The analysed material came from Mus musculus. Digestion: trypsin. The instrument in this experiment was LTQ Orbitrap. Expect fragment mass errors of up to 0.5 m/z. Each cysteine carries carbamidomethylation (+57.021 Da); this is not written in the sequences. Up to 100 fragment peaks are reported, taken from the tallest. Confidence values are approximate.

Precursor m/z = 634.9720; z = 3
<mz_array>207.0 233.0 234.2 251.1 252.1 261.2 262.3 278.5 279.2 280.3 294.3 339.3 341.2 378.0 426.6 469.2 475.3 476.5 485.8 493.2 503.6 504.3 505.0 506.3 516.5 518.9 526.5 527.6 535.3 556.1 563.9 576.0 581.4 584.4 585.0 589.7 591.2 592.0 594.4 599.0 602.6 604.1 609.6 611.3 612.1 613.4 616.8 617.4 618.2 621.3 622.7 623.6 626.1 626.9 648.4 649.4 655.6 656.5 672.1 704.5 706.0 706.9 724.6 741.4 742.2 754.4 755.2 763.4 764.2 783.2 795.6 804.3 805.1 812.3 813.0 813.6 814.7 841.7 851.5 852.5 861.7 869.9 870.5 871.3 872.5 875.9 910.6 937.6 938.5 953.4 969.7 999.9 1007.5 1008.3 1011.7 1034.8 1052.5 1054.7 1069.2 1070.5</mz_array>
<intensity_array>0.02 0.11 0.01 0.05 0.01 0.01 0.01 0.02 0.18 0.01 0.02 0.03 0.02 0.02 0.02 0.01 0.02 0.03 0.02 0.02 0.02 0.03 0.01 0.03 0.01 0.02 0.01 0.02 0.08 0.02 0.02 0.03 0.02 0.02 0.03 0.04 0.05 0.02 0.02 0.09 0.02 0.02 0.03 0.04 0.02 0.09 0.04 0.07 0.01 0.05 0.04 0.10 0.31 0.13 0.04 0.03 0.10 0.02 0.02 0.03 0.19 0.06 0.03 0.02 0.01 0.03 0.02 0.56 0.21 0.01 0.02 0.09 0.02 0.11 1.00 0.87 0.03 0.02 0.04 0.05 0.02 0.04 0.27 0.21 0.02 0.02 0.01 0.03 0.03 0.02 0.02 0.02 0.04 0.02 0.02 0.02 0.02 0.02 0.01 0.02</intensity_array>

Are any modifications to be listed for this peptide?
Yes, record a heavy SILAC label on K15.

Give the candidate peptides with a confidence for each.
1. YDVDTLDMVFLDHWK[Label:13C(6)] [high, 99%]

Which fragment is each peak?
279.2 b2; 339.3 y2; 599.0 y9(2+); 655.6 y10(2+); 704.5 y5; 706.0 y11(2+); 763.4 y12(2+); 813.0 y13(2+); 851.5 y6; 870.5 y14(2+); 875.9 b14(2+); 953.4 b8; 1052.5 b9

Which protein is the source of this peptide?
Catechol O-methyltransferase (Comt, O88587), residues 173 to 187.